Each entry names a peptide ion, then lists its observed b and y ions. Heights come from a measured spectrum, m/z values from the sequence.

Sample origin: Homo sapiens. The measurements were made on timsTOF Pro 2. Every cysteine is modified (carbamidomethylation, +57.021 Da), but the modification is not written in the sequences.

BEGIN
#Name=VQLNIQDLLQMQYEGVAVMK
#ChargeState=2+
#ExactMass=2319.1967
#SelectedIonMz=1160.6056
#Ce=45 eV
455.261(0.866) <b4>
568.345(0.792) <b5>
733.391(0.683) <y7>
924.515(0.281) <b8>
1037.599(0.646) <b9>
1165.658(0.378) <b10>
1283.612(1.000) <y11>
END

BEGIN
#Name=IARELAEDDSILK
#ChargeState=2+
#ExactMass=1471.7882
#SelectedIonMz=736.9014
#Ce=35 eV
460.313(0.807) <y4>
470.272(0.368) <b4>
575.340(0.842) <y5>
783.436(0.982) <b7>
890.447(0.421) <y8>
898.463(0.982) <b8>
1013.490(0.877) <b9>
1100.522(0.579) <b10>
1213.606(1.000) <b11>
1326.690(0.368) <b12>
END

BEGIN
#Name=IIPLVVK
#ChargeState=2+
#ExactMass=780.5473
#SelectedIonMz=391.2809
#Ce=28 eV
246.181(0.296) <y2>
345.250(0.333) <y3>
458.334(0.721) <y4>
555.386(1.000) <y5>
668.471(0.292) <y6>
END

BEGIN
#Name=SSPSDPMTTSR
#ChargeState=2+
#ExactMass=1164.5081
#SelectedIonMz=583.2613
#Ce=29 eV
363.199(0.618) <y3>
464.246(0.529) <y4>
474.183(0.382) <b5>
692.340(1.000) <y6>
807.367(0.765) <y7>
894.399(0.471) <y8>
991.451(0.735) <y9>
END

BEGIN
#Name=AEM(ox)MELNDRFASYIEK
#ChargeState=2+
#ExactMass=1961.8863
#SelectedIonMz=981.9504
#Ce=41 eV
276.155(0.788) <y2>
389.239(0.833) <y3>
552.303(0.742) <y4>
608.205(0.424) <b5>
639.335(1.000) <y5>
710.372(0.636) <y6>
721.290(0.515) <b6>
835.332(0.500) <b7>
857.440(0.667) <y7>
950.359(0.803) <b8>
1013.541(0.303) <y8>
1106.460(0.333) <b9>
1128.568(0.697) <y9>
1242.611(0.682) <y10>
1253.529(0.151) <b10>
1324.566(0.394) <b11>
1355.695(0.151) <y11>
1411.598(0.348) <b12>
1574.661(0.318) <b13>
END

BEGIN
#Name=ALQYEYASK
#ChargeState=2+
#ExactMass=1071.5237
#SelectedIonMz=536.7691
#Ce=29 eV
234.145(0.076) <y2>
305.182(0.109) <y3>
313.187(0.089) <b3>
468.245(0.213) <y4>
476.250(0.008) <b4>
597.288(0.412) <y5>
605.293(0.050) <b5>
760.351(0.933) <y6>
768.356(0.019) <b6>
839.393(0.028) <b7>
888.410(1.000) <y7>
926.425(0.028) <b8>
1001.494(0.027) <y8>
END

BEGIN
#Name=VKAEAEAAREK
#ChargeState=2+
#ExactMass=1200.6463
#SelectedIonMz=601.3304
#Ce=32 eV
228.171(0.585) <b2>
428.250(1.000) <b4>
432.257(0.106) <y3>
499.287(0.532) <b5>
503.294(0.606) <y4>
574.331(0.426) <y5>
703.373(0.511) <y6>
774.410(0.840) <y7>
903.453(0.745) <y8>
974.490(0.606) <y9>
1055.548(0.596) <b10>
END